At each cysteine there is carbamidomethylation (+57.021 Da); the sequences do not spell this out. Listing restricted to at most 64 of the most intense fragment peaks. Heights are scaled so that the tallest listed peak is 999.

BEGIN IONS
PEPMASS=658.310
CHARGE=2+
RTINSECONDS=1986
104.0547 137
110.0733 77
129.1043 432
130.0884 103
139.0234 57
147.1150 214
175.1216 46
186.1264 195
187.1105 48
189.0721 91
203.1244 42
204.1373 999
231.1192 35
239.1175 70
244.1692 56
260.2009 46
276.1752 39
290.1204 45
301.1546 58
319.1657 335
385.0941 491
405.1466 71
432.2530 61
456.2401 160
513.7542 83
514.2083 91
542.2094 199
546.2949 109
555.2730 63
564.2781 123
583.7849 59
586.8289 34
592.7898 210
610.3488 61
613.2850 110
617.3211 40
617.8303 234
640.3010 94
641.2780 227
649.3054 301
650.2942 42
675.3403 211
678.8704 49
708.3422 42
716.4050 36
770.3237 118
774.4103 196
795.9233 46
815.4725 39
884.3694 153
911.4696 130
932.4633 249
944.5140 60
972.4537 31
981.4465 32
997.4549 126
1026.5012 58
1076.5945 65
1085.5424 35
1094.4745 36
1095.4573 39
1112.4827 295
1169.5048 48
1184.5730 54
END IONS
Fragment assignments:
147.1150 → y1
204.1373 → y2
319.1657 → y3
432.2530 → y4
546.2949 → y5
675.3403 → y6
774.4103 → y7
911.4696 → y8
456.2401 → y8²⁺
1026.5012 → y9
513.7542 → y9²⁺
564.2781 → y10²⁺
1184.5730 → y11
592.7898 → y11²⁺
189.0721 → b2
290.1204 → b3
405.1466 → b4
542.2094 → b5
641.2780 → b6
770.3237 → b7
884.3694 → b8
997.4549 → b9
1112.4827 → b10
1169.5048 → b11
129.1043 → y1-H2O
130.0884 → y1-NH3
186.1264 → y2-H2O
187.1105 → y2-NH3
301.1546 → y3-H2O
555.2730 → y10-H2O²⁺
583.7849 → y11-H2O²⁺
1094.4745 → b10-H2O
1095.4573 → b10-NH3
613.2850 → a6
649.3054 → prec-H2O²⁺
104.0547 → imm. M
110.0733 → imm. H
Hits:
  MGTDHVENIDGK: high, 99%
Modified residues: none
Molecular formula: C53H86N16O21S
Intensity explained: 73%
Taxon: Brochothrix thermosphacta
Cleavage: one end was not made by the enzyme

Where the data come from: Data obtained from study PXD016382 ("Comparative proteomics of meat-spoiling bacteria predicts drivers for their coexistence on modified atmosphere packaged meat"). Conditions of this sample: material: bacterial cells; medium: meat simulation medium; time: exponential growth phase. The sample was digested using trypsin. Fragment spectra were generated by HCD and measured on Q Exactive HF-X.